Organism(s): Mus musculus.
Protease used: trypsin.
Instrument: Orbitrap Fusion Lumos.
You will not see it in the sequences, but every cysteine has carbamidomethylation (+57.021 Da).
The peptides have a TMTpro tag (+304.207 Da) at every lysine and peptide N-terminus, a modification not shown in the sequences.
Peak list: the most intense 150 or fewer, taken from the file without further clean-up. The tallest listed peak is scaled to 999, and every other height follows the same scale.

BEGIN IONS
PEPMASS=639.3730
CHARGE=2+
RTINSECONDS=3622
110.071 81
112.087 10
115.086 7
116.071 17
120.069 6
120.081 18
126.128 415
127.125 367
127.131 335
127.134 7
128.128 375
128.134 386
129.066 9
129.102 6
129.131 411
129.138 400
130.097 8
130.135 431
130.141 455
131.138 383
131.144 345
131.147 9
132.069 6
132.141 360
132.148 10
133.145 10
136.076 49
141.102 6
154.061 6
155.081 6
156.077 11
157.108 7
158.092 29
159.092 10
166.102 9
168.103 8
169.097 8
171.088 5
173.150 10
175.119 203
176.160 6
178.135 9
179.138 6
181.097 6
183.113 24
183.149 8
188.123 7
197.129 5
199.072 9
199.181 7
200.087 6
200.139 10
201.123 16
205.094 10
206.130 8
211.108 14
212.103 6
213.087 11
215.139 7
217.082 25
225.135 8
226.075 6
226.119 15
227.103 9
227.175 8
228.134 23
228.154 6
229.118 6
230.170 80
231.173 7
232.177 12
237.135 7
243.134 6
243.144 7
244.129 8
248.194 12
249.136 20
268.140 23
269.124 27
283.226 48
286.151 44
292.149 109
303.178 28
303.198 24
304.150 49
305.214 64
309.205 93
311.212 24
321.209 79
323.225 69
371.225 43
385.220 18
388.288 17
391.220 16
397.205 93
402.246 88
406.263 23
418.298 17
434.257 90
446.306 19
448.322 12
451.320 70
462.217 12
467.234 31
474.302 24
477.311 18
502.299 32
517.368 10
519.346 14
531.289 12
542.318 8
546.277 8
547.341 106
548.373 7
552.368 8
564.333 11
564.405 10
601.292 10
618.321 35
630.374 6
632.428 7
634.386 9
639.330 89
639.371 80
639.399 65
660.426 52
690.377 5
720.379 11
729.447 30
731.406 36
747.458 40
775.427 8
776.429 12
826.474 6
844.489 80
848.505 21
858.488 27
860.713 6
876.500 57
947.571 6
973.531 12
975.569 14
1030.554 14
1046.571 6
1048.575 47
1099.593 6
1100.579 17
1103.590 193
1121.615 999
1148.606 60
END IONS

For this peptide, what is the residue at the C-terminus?
That is arginine (R).

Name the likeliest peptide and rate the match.
EIISEVQR (99%)

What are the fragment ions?
y(1) +R	175.119
y(2) +Q	303.178
y(3) +V	402.246
y(4) +E	531.289
y(5) +S	618.321
y(6) +I	731.406
y(7) +I	844.489
b(1) +E	434.257
b(2) +I	547.341
b(3) +I	660.426
b(4) +S	747.458
b(5) +E	876.500
b(6) +V	975.569
y(1)-H2O	157.108
y(1)-NH3	158.092
y(2)-NH3	286.151
y(3)-NH3	385.220
y(5)-NH3	601.292
y(7)-H2O	826.474
b(4)-H2O	729.447
b(5)-H2O	858.488
a(1)	406.263
a(2)	519.346
a(3)	632.428
a(5)	848.505
a(6)	947.571
precursor-H2O 2+	630.374
precursor 2+	639.371
R-NH3 immonium	112.087
cleaved tag	305.214
reporter	126.128
reporter	127.125
reporter	127.131
reporter	127.134
reporter	128.128
reporter	128.134
reporter	129.131
reporter	129.138
reporter	130.135
reporter	130.141
reporter	131.138
reporter	131.144
reporter	131.147
reporter	132.141
reporter	132.148
reporter	133.145

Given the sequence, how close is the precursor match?
Computed m/z 639.3729, giving +0.2 ppm error.

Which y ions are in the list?
y1, y2, y3, y4, y5, y6 and y7.